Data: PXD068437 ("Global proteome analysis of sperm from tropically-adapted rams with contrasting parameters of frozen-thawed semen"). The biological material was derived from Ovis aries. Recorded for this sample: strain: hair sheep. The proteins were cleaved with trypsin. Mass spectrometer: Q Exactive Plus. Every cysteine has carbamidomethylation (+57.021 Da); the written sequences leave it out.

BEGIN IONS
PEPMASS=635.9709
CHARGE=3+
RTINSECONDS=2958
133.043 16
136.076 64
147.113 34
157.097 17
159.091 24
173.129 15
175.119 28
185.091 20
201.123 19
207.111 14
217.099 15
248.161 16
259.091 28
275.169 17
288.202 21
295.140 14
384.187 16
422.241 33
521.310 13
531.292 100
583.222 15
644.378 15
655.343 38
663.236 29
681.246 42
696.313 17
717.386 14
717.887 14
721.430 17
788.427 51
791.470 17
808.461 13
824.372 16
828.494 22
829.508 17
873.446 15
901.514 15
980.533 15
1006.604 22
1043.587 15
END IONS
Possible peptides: {"DGIHCLQCNSSLVFGAK": "99%"}
PTMs: only the fixed ones
Molecular formula: C80H128N24O26S2
Precursor mass error: +1.9 ppm
Explained intensity: 22%
Protein's organism: Ovis aries
Stretches of unproven order: D1-C5, C8-N9, S11-L12, G15-A16
Interpreted peaks:
133.043: imm C(cam)
147.113: y(1)
201.123: y(2)-NH3
275.169: y(3)
422.241: y(4)
521.310: y(5)
583.222: b(5)
696.313: b(6)
721.430: y(7)
808.461: y(8)
824.372: b(7)